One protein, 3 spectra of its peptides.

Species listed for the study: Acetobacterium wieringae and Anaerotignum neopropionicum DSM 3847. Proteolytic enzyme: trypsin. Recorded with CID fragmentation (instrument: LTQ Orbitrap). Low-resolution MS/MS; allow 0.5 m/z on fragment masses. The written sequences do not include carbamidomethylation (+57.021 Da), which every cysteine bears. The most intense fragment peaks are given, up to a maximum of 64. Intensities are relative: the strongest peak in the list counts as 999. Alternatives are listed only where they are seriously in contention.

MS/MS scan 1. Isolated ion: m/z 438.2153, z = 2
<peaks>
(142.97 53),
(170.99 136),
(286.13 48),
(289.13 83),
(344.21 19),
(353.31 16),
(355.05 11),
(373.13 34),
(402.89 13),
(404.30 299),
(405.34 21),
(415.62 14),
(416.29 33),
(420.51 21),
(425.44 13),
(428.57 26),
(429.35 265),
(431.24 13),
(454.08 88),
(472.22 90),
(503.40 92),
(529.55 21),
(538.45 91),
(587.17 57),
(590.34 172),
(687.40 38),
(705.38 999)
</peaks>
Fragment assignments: 289.13 [y2], 404.30 [y3], 503.40 [y4], 590.34 [y5], 705.38 [y6], 170.99 [b2], 286.13 [b3], 373.13 [b4], 472.22 [b5], 587.17 [b6], 687.40 [y6-H2O], 454.08 [b5-H2O], 142.97 [a2], 429.35 [precursor-H2O^2+], 405.34 [y3 M+1]
First choice: AVDSVDNR (0.99)

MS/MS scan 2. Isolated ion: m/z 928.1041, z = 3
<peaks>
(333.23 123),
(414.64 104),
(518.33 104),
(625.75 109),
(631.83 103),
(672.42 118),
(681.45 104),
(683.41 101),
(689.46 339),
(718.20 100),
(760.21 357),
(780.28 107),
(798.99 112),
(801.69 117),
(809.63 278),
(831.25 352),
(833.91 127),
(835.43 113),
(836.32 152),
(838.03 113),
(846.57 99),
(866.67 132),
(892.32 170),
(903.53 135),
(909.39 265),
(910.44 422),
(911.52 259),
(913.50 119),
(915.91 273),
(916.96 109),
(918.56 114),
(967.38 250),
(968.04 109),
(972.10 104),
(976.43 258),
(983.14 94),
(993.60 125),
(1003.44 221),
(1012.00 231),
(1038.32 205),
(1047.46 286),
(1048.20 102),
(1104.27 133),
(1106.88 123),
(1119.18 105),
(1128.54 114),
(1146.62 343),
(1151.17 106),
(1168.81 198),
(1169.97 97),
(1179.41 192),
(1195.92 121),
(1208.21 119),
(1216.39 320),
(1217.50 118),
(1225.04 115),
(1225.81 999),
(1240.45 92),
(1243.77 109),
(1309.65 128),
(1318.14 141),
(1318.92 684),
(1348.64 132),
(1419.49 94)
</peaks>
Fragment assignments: 333.23 [y2], 689.46 [y5], 760.21 [y6], 831.25 [y7], 1146.62 [y10], 1348.64 [y12], 1419.49 [y13], 866.67 [y16^2+], 1179.41 [b10], 625.75 [b11^2+], 718.20 [b13^2+], 976.43 [b18^2+], 1012.00 [b19^2+], 1047.46 [b20^2+], 1104.27 [b21^2+], 1168.81 [b22^2+], 1225.81 [b23^2+], 1318.92 [b24^2+], 1128.54 [y10-H2O], 967.38 [b18-H2O^2+], 1216.39 [b23-H2O^2+], 1309.65 [b24-H2O^2+]
First choice: NDKVDAYMNQALATTDEAAANELWK (0.99)

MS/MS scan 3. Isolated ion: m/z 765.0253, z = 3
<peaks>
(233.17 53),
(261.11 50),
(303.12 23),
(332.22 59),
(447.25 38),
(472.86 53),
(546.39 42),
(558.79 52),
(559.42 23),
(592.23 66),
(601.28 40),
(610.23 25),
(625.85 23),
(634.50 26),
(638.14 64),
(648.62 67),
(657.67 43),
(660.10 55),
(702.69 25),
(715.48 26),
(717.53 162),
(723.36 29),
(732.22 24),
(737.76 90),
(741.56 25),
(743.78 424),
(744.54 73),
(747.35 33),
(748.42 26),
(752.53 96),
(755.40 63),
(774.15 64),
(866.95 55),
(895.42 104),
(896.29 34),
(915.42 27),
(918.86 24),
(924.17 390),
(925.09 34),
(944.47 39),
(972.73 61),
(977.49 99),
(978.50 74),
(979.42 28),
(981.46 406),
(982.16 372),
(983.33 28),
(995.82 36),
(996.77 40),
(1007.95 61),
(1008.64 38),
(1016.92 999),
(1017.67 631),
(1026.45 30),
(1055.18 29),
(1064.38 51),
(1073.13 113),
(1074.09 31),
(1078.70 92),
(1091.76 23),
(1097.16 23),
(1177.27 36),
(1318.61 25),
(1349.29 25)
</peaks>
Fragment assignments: 303.12 [y3], 546.39 [y5], 944.47 [y9], 558.79 [y11^2+], 1318.61 [y13], 660.10 [y13^2+], 717.53 [y14^2+], 866.95 [y16^2+], 895.42 [y17^2+], 924.17 [y18^2+], 981.46 [y19^2+], 1016.92 [y20^2+], 1073.13 [y21^2+], 261.11 [b2], 332.22 [b3], 447.25 [b4], 747.35 [b7], 233.17 [a2]
First choice: M[Oxidation]LADGGWIDSDGDGIVEKDGVK (0.99)

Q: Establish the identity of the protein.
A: ABC transporter substrate-binding protein (FXB42_09930, A0A5D0WKR7, Acetobacterium wieringae).

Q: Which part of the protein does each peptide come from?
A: AVDSVDNR (255-262), MLADGGWIDSDGDGIVEKDGVK (343-364), NDKVDAYMNQALATTDEAAANELWK (448-472).

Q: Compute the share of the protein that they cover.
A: covered=55; length=532 residues; coverage=10%